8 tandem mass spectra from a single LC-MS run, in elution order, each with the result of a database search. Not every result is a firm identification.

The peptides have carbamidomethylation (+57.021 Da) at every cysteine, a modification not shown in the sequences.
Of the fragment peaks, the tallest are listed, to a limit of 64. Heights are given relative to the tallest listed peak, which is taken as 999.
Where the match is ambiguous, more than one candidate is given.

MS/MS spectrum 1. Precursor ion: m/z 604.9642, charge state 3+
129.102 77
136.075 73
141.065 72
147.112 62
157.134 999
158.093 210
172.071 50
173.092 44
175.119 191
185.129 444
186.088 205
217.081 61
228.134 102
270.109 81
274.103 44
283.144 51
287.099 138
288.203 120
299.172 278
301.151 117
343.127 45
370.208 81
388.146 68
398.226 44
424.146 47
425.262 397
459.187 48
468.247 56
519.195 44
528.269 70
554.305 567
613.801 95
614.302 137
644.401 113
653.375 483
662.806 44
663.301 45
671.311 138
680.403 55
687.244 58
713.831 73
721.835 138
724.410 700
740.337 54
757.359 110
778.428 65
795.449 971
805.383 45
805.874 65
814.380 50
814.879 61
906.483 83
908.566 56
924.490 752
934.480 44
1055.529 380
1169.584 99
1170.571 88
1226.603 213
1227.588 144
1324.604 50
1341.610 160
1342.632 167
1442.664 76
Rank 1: ALNATDGNMEAAVEHLR picked at isotope +1
Match probability: 0.99
Assigned peaks:
175.12,y1
288.20,y2
425.26,y3
554.31,y4
653.38,y5
724.41,y6
795.45,y7
398.23,y7²⁺
924.49,y8
1055.53,y9
528.27,y9²⁺
1169.58,y10
1226.60,y11
613.80,y11²⁺
1341.61,y12
671.31,y12²⁺
1442.66,y13
721.84,y13²⁺
814.38,y15²⁺
185.13,b2
299.17,b3
370.21,b4
158.09,y1-NH3
778.43,y7-NH3
906.48,y8-H2O
1324.60,y12-NH3
662.81,y12-NH3²⁺
805.87,y15-NH3²⁺
157.13,a2
172.07,internal GN
173.09,internal AT
186.09,internal NA
217.08,internal TD
228.13,internal LN
274.10,internal TDG
287.10,internal DGN
388.15,internal TDGN
614.30,y11²⁺ isotope
814.88,y15²⁺ isotope

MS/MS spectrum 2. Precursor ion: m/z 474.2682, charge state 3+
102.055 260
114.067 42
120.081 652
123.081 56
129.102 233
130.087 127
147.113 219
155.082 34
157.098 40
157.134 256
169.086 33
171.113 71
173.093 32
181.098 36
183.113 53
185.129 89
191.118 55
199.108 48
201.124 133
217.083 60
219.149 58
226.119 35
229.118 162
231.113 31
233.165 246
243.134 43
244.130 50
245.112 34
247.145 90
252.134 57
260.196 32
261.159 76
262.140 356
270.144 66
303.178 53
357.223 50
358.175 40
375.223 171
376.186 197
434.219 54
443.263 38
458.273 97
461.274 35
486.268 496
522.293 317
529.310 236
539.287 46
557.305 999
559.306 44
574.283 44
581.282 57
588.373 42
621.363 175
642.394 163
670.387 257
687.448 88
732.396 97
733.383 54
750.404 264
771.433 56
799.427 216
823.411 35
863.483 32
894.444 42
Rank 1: RLSEAIEVFIDK picked at isotope +1
Match probability: 0.99
Assigned peaks:
147.11,y1
262.14,y2
375.22,y3
522.29,y4
621.36,y5
750.40,y6
863.48,y7
357.22,b3
486.27,b4
557.31,b5
670.39,b6
799.43,b7
129.10,y1-H2O
130.09,y1-NH3
244.13,y2-H2O
245.11,y2-NH3
732.40,y6-H2O
733.38,y6-NH3
539.29,b5-H2O
458.27,a4
529.31,a5
642.39,a6
771.43,a7
157.13,internal AI-CO
183.11,internal LS-H2O
185.13,internal AI
201.12,internal LS
217.08,internal SE
219.15,internal VF-CO
229.12,internal EV
233.17,internal FI-CO
243.13,internal IE
247.15,internal VF
261.16,internal FI
358.18,internal EVF-H2O
376.19,internal EVF
102.06,E immonium
120.08,F immonium

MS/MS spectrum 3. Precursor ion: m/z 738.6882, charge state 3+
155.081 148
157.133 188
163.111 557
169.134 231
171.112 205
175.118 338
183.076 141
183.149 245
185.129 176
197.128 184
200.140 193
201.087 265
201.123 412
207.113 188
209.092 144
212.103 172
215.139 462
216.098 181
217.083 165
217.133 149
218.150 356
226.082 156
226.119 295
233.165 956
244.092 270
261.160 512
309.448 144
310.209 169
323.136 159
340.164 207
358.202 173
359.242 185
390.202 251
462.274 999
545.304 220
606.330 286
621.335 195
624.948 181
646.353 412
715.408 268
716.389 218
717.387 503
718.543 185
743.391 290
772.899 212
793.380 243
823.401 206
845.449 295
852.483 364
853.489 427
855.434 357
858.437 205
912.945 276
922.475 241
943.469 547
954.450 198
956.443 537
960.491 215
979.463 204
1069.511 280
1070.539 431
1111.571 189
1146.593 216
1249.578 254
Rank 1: FLEAYYDNKIYESDPFAK picked at isotope +1
Match probability: 0.90
Assigned peaks:
218.15,y2
462.27,y4
793.38,y7
956.44,y8
1069.51,y9
261.16,b2
390.20,b3
200.14,y2-H2O
201.12,y2-NH3
233.17,a2

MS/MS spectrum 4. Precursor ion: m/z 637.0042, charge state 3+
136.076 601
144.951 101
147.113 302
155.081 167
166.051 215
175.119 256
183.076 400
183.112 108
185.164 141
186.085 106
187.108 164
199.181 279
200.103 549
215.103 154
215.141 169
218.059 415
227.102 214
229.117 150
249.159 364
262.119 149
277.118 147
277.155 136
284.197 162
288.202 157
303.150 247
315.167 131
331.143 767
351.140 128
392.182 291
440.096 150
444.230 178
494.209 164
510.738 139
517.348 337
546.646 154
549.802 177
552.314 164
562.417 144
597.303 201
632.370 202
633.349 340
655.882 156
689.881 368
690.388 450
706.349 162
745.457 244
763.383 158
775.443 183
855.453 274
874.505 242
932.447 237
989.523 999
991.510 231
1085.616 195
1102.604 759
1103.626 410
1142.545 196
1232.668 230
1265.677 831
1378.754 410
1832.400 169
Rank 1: AQCGIIYIDEIDKITR picked at isotope +1
Match probability: 0.99
Assigned peaks:
175.12,y1
517.35,y4
632.37,y5
745.46,y6
874.51,y7
989.52,y8
1102.60,y9
1265.68,y10
633.35,y10²⁺
1378.75,y11
689.88,y11²⁺
200.10,b2
183.08,b2-NH3
284.20,internal GII
331.14,internal CGI
392.18,internal YID
444.23,internal CGII
136.08,Y immonium
690.39,y11²⁺ isotope

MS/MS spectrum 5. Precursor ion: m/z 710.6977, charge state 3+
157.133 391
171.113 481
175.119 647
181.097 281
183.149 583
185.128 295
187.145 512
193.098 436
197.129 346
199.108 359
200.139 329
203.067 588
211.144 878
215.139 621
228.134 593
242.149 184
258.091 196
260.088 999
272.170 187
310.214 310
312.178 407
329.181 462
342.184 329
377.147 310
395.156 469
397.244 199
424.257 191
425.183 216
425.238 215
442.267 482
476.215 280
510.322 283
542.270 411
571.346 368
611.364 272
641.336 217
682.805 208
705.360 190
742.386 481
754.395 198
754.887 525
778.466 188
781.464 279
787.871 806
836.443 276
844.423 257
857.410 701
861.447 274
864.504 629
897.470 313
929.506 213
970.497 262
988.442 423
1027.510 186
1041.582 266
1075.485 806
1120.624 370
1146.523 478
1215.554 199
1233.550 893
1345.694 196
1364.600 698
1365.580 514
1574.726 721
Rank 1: ITLNIPLMSASMDTVTEHR picked at isotope +1
Match probability: 0.99
Assigned peaks:
175.12,y1
312.18,y2
542.27,y4
641.34,y5
742.39,y6
857.41,y7
988.44,y8
1075.49,y9
1146.52,y10
1233.55,y11
1364.60,y12
682.81,y12²⁺
1574.73,y14
787.87,y14²⁺
844.42,y15²⁺
215.14,b2
442.27,b4
1215.55,y11-H2O
197.13,b2-H2O
310.21,b3-H2O
424.26,b4-H2O
425.24,b4-NH3
187.15,a2
183.15,internal IP-CO
200.14,internal LN-CO
211.14,internal IP
228.13,internal LN
329.18,internal TLN
342.18,internal PLM
377.15,internal MSAS

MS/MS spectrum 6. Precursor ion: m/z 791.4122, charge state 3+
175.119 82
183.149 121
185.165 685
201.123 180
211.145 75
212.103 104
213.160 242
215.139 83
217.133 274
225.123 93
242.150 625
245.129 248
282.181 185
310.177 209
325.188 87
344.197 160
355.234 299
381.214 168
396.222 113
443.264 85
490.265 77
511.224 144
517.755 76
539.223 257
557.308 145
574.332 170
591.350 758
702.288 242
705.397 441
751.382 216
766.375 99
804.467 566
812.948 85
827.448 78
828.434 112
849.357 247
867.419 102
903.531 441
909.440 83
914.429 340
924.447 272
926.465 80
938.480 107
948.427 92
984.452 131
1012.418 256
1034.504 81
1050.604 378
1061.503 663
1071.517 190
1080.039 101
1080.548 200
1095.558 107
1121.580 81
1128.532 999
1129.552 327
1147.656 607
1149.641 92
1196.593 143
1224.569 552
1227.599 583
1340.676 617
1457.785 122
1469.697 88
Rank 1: IVSNEAHYFYPFVVNPLAYK picked at isotope +1
Match probability: 0.99
Assigned peaks:
310.18,y2
381.21,y3
591.35,y5
705.40,y6
804.47,y7
903.53,y8
1050.60,y9
1147.66,y10
574.33,y10²⁺
1457.79,y12
1080.04,y18²⁺
1129.55,y19²⁺
213.16,b2
751.38,b7
914.43,b8
1061.50,b9
1224.57,b10
1071.52,y18-NH3²⁺
282.18,b3-H2O
396.22,b4-H2O
185.17,a2
183.15,internal PL-CO
211.15,internal PL
212.10,internal NP
217.13,internal PF-CO
245.13,internal PF
325.19,internal NPL
344.20,internal PFV
443.26,internal PFVV
557.31,internal PFVVN
1080.55,y18²⁺ isotope

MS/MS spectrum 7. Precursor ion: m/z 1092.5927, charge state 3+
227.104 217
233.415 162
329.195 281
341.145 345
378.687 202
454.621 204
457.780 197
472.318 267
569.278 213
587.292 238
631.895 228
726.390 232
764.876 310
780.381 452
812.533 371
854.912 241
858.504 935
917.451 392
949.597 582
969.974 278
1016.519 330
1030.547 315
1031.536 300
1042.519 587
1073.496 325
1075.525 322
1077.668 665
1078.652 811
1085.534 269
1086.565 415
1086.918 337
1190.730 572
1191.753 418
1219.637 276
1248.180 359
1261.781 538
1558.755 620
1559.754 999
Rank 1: KVEEFFHIDNLADPEN[Deamidated]LAIQHNIILALR picked at isotope +2
Match probability: 0.55
Next best: KVEEFFHIDNLADPENLAIQHNIILALR picked at isotope +3 0.35
The extra dalton could be deamidation or an isotope peak.
Assigned peaks (top candidate):
472.32,y4
812.53,y7
949.60,y8
1077.67,y9
1190.73,y10
1261.78,y11
858.50,y15²⁺
780.38,b6
917.45,b7
1030.55,b8
1558.76,b13
1042.52,b18²⁺
227.10,internal PE
1559.75,b13 isotope

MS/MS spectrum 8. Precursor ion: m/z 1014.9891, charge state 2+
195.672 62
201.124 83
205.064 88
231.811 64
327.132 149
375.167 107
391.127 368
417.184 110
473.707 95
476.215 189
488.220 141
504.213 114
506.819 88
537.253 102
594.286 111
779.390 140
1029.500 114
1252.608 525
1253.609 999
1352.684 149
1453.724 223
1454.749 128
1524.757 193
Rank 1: M[Oxidation]GADIATVPYN[Deamidated]VIEQMMK picked at isotope +1
Match probability: 0.50
Next best: M[Oxidation]GADIATVPYNVIEQMMK picked at isotope +2 0.40
The extra dalton could be deamidation or an isotope peak.
Assigned peaks (top candidate):
537.25,y4
779.39,y6
1253.61,y10
1352.68,y11
1453.72,y12
1524.76,y13
205.06,b2
391.13,b4
504.21,b5
327.13,b4-CH4SO
201.12,internal TV

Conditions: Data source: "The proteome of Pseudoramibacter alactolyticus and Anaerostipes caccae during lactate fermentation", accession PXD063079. Species in the dataset: Anaerostipes caccae and Pseudoramibacter alactolyticus. Mid-exponential cell pellets lysed by bead beating in deoxycholate/B-PER, TCA precipitation, reduction/alkylation, trypsin digestion, C18 tip cleanup; label-free nanoLC-MS/MS on Q Exactive, C18, positive mode, Top10 DDA. The sample: material: cells; time: mid-exponential phase. The peptides result from digestion with trypsin. The fragmentation method was HCD, and the measurements were made on Q Exactive.